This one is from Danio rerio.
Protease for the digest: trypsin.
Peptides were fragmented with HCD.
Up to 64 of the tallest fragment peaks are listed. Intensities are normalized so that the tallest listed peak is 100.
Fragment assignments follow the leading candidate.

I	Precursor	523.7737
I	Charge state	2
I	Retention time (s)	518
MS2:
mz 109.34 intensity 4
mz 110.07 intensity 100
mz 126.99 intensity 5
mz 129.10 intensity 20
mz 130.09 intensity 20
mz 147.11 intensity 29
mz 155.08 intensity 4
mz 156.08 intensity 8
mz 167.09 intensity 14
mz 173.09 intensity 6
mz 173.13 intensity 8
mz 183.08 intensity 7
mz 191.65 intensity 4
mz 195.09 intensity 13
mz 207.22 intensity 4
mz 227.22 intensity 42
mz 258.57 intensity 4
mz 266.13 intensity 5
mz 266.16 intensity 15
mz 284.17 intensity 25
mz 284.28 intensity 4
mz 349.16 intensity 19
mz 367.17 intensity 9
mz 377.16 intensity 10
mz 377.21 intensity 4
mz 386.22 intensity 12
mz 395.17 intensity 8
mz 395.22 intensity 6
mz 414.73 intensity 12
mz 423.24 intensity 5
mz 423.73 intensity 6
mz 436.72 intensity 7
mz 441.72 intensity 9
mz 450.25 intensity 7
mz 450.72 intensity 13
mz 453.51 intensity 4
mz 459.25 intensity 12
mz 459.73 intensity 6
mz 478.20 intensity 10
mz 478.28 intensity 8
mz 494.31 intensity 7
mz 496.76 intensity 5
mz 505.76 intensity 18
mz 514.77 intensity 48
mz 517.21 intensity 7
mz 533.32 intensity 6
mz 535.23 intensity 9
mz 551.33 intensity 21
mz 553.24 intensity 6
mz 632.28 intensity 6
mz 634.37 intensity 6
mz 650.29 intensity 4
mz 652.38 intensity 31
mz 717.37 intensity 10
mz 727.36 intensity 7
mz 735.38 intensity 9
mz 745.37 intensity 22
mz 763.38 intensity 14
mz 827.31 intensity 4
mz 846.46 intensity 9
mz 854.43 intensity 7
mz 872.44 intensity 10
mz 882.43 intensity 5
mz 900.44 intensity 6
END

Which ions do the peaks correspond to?
ion	m/z
y1	147.11
y2	284.17
y4	494.31
y5	551.33
y6	652.38
y7(2+)	395.22
y8	846.46
y8(2+)	423.73
y9(2+)	459.25
b4	395.17
b6	553.24
b7	650.29
b8	763.38
b9	900.44
b9(2+)	450.72
y1-H2O	129.10
y1-NH3	130.09
y2-H2O	266.16
y6-H2O	634.37
y7-H2O(2+)	386.22
y8-H2O(2+)	414.73
y9-H2O(2+)	450.25
b2-H2O	183.08
b4-H2O	377.16
b5-H2O	478.20
b6-H2O	535.23
b7-H2O	632.28
b8-H2O	745.37
b9-H2O	882.43
b9-H2O(2+)	441.72
a2	173.09
a4	367.17
a8	735.38
a9	872.44
precursor-H2O(2+)	514.77
int GP	155.08
int GH-CO	167.09
int GH	195.09
int AGH	266.13
immonium H	110.07

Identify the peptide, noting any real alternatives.
EAGHTGPLHK
Chance of being right: 0.99